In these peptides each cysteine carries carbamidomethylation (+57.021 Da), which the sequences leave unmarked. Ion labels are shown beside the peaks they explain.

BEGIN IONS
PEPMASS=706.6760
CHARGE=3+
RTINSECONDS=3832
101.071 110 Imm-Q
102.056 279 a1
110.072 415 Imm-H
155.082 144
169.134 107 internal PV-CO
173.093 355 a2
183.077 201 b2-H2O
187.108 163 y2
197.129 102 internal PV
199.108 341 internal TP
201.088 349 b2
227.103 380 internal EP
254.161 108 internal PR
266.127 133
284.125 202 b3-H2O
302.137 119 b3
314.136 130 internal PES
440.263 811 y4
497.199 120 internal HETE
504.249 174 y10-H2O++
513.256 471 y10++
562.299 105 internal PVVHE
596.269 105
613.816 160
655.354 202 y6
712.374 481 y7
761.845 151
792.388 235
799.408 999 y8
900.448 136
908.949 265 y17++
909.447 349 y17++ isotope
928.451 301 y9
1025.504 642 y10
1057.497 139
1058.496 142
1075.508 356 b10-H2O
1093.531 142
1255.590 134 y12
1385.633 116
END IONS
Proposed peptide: EATPVVHETEPESGSQPRPA (prob. 99%)
Modifications: none
Chemical formula: C89H140N26O34
Cleavages seen: 10 of 19
Protein's organism: Homo sapiens
Precursor neutral mass: 2117.006 Da
Stretches of unproven order: E1-A2, P4-E8, T9-E10, S15-Q16, P17-R18, P19-A20

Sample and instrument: Material from Homo sapiens was analysed. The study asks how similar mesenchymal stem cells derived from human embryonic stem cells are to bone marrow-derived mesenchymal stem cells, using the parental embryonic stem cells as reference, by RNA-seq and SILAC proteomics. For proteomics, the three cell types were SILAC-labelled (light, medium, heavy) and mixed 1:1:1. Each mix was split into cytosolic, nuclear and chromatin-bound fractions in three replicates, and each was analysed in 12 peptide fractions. Recorded for this sample: material: cultured cells; method: SILAC triplex (light, medium, heavy), Q Exactive HCD DDA; mixed cell types: embryonic stem cells, embryonic stem cell-derived MSC, bone marrow-derived MSC; extract: chromatin-bound protein fraction; fraction: 1. Fragmentation was carried out by HCD.